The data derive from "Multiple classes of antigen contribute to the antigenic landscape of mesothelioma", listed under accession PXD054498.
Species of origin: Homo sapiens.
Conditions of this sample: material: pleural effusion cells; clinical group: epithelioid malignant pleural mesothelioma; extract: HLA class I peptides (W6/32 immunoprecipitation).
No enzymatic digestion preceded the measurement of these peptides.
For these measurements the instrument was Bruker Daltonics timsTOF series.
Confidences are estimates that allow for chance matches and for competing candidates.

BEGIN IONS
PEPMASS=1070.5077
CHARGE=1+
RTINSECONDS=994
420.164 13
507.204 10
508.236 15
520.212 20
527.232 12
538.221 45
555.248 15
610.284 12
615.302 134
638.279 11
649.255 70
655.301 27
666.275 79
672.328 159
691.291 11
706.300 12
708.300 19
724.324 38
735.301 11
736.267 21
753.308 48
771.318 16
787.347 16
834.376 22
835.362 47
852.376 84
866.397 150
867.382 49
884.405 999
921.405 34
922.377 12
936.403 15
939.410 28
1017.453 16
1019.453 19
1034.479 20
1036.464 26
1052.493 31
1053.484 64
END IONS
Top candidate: SVPDGPGNQSI (99%)
PTMs: none
Molecular formula: C44H71N13O18
Mass error: -3.3 ppm
Intensity explained: 81%
Backbone bonds with an ion: 8 of 10
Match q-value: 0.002
Organism: Homo sapiens
Assignments: 538.221 = internal-PDGPGN, 610.284 = b(7), 615.302 = y(6), 655.301 = y(7)-NH3, 672.328 = y(7), 706.300 = b(8)-H2O, 724.324 = b(8), 787.347 = y(8), 834.376 = b(9)-H2O, 835.362 = b(9)-NH3, 852.376 = b(9), 866.397 = y(9)-H2O, 867.382 = y(9)-NH3, 884.405 = y(9), 921.405 = b(10)-H2O, 922.377 = b(10)-NH3, 939.410 = b(10), 1052.493 = prec-H2O, 1053.484 = prec-NH3